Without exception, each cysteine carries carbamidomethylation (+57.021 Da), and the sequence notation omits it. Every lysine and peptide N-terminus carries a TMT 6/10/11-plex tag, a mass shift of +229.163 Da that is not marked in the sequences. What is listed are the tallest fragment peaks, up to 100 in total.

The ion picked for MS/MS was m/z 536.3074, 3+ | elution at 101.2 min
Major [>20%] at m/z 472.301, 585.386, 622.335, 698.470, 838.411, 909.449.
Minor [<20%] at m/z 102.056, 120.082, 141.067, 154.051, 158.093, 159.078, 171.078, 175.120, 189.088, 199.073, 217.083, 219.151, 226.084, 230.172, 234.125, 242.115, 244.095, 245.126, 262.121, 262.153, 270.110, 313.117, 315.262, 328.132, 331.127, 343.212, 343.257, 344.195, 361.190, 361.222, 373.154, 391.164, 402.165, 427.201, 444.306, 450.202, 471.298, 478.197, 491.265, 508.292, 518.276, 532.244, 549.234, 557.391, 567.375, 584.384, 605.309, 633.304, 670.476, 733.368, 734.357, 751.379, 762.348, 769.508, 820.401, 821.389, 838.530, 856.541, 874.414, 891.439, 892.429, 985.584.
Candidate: IELIASENFVSR (0.99)
Mods: only the fixed ones
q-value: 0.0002
From protein: Serine hydroxymethyltransferase (glyA, B8FZ69)
Position in protein: 30-41
Observed mass: 1605.900 Da
Peak identities:
ion	m/z
Imm-E	102.06
Imm-F	120.08
internal AS-H2O	141.07
y1-NH3	158.09
internal AS	159.08
y1	175.12
internal SE-CO	189.09
internal SE-H2O	199.07
internal SE	217.08
internal EN-H2O	226.08
whole tag	230.17
internal NF-CO	234.13
internal EN	244.10
y2-NH3	245.13
internal NF	262.12
y2	262.15
internal SEN-H2O	313.12
a1	315.26
internal SEN	331.13
y3-H2O	343.21
b1	343.26
y3-NH3	344.20
internal NFV	361.19
y3	361.22
internal ENF-H2O	373.15
internal ENF	391.16
internal ASEN	402.17
a2	444.31
b2	472.30
internal SENF	478.20
y4-NH3	491.27
y4	508.29
a3	557.39
b3-H2O	567.38
b3	585.39
y5-NH3	605.31
y5	622.34
a4	670.48
b4	698.47
y6-H2O	733.37
y6-NH3	734.36
y6	751.38
b5	769.51
y7-H2O	820.40
y7-NH3	821.39
y7	838.41
b6-H2O	838.53
b6	856.54
y8-H2O	891.44
y8-NH3	892.43
y8	909.45
b7	985.58

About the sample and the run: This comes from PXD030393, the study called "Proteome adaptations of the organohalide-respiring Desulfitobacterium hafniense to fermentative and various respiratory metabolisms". The biological material was derived from Desulfitobacterium hafniense DCB-2. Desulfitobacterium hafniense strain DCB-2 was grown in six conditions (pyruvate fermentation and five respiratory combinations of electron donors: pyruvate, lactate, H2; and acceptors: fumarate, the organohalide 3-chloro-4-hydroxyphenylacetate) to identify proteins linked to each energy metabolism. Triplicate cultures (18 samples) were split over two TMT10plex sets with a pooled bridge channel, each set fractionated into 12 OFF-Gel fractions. Protease: trypsin. Fragmentation was carried out by HCD, with Orbitrap Fusion Lumos as the instrument.